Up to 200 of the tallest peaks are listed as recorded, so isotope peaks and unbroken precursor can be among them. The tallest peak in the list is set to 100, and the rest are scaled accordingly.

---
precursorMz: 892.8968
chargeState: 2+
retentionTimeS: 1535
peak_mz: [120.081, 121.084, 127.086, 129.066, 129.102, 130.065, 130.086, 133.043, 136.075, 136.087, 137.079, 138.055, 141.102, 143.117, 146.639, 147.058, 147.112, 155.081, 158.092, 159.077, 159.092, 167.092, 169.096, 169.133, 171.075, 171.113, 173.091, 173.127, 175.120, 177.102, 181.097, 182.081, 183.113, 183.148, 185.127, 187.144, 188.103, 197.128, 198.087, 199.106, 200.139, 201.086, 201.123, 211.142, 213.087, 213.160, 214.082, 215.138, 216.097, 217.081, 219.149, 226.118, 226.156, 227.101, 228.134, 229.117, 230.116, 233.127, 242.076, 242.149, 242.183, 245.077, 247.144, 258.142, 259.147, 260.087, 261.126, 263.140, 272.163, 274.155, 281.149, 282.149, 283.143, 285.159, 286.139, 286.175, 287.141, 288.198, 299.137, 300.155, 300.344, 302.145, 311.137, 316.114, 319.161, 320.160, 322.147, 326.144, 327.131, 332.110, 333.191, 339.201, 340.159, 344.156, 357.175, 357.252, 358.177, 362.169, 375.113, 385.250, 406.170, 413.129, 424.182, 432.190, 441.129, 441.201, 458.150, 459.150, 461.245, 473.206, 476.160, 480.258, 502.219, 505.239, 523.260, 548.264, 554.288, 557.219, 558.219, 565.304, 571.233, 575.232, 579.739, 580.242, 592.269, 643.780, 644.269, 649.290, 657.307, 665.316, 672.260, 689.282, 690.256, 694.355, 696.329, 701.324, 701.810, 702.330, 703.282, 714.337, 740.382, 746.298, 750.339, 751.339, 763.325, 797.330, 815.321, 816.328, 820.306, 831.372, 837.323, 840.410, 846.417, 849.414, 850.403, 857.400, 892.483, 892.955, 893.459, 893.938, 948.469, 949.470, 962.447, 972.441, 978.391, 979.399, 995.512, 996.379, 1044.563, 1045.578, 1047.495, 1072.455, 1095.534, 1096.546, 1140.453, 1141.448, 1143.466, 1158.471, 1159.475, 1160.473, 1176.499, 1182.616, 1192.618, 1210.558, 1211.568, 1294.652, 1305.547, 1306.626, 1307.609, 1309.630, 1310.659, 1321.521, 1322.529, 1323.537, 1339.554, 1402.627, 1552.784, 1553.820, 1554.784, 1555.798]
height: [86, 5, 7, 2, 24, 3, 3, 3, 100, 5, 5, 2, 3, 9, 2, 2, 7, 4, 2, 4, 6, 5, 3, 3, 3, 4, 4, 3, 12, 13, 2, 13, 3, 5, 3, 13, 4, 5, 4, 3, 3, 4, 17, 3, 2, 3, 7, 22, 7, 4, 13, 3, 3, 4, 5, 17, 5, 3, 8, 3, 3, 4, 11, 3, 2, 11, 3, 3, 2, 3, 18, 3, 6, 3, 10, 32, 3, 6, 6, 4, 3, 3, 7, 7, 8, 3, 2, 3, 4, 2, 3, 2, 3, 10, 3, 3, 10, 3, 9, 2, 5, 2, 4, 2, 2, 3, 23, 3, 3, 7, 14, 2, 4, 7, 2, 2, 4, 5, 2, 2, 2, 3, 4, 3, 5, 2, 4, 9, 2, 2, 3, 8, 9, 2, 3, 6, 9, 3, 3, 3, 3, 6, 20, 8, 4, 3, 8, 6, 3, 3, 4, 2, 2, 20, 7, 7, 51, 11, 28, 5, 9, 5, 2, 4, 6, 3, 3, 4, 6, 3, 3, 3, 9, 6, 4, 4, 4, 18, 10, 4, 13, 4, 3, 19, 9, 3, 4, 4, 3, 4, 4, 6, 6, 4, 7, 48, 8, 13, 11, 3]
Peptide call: [Carbamidomethyl]-SDDTVDFVVTGSWGDK (less likely); alternatively SD[Carbamidomethyl]DTVDFVVTGSWGDK (less likely)
These differ only in where the modification sits.
Measured neutral mass: 1783.779 Da
Ions assigned (top candidate): 120.081 is imm. F, 129.102 is y(1)-H2O, 458.150 is b(4)-H2O, 750.339 is y(7), 849.414 is y(8), 1210.558 is y(11), 476.160 is b(4), 260.087 is b(2), 690.256 is b(6), 948.469 is y(9), 1095.534 is y(10), 375.113 is b(3), 649.290 is y(6), 1211.568 is y(11) 13C, 242.076 is b(2)-H2O, 751.339 is y(7) 13C, 319.161 is y(3), 147.112 is y(1), 505.239 is y(4), 1096.546 is y(10) 13C, 159.092 is imm. W, 121.084 is imm. F 13C, 557.219 is b(5)-H2O, 949.470 is y(9) 13C, 592.269 is y(5), 1309.630 is y(12), 837.323 is b(7), 362.169 is internal-VDF, 575.232 is b(5), 130.086 is y(1)-NH3, 258.142 is internal-VTG, 459.150 is b(4)-H2O 13C, 558.219 is b(5)-H2O 13C, 332.110 is internal-DDT

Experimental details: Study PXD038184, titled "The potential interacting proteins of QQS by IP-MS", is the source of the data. The sample was obtained from Arabidopsis thaliana. The sample was digested using trypsin. Instrument: LTQ (fragmentation by HCD).